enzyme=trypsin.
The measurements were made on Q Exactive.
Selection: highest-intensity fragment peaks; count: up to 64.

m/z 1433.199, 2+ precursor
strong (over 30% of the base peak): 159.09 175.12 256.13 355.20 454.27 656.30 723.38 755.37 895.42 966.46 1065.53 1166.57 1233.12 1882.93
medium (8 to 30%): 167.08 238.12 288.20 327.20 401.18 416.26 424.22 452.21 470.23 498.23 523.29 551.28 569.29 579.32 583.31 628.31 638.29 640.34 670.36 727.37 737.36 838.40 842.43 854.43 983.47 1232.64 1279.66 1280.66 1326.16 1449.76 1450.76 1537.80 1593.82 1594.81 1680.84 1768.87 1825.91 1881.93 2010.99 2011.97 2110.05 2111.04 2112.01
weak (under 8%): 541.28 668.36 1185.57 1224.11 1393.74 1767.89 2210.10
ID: no reliable match
Precursor neutral mass: 2864.383 Da